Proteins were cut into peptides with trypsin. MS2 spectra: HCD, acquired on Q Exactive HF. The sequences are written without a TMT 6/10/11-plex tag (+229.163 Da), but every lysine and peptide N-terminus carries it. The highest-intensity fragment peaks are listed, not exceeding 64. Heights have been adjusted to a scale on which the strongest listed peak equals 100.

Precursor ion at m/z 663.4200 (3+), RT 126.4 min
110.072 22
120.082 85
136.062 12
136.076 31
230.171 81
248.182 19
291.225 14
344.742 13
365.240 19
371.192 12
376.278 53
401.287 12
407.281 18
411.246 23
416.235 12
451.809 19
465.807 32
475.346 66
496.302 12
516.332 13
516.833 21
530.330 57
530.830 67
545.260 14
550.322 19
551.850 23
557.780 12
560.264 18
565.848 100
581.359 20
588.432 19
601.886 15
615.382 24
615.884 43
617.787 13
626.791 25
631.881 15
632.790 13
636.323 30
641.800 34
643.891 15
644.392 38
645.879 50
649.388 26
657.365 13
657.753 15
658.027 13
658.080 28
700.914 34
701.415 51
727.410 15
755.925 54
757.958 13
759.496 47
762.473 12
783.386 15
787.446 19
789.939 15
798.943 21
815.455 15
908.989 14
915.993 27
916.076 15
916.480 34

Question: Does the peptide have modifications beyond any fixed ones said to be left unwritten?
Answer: No reportable modification.

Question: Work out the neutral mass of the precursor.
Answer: 1987.238 Da, the result of (m/z minus 1.00728) times 3.

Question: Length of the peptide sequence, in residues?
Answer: The peptide is 12 residues long.

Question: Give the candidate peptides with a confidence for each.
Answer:
* KTLEEAVGNIVK	firm

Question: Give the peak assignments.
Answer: b6 2+ = 565.848 | tag ion = 230.171 | b5 2+ M+1 = 530.830 | y2 = 475.346 | b5 2+ = 530.330 | y1 = 376.278 | y11 2+ = 701.415 | y5 = 759.496 | b9 2+ = 700.914 | b4 2+ = 465.807 | b7 2+ = 615.382 | y3 = 588.432 | b8 2+ = 643.891 | b2 2+ = 344.742 | b3 2+ = 401.287

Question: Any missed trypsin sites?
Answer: Missed after K1; count 1.

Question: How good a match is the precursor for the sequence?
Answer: Computed m/z 663.4168, giving +4.8 ppm error.

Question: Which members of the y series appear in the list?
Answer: y1, y2, y3, y5 and y11.